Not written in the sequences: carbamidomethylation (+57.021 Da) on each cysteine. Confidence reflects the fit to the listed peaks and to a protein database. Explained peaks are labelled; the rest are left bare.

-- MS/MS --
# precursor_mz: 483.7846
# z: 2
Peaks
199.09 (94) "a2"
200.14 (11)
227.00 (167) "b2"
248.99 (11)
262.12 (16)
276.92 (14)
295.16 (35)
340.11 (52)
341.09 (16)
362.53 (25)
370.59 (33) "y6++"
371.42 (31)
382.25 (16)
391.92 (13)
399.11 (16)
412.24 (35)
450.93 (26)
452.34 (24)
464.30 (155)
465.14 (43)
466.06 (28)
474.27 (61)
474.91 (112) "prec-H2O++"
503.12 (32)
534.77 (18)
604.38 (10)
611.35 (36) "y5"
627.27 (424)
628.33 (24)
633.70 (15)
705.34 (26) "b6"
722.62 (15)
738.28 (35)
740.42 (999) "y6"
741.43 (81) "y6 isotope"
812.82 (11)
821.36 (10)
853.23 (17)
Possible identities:
  ILEVHIDK 0.60
Measured neutral mass: 965.555 Da

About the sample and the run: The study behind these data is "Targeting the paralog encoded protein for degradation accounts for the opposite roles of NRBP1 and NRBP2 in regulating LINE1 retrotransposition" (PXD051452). The biological source of the sample is Homo sapiens. Sample details: strain: MCF-7; material: cells; extract: immunoprecipitate, in-gel trypsin digest. Digested with trypsin. Fragment m/z values are accurate only to about 0.5.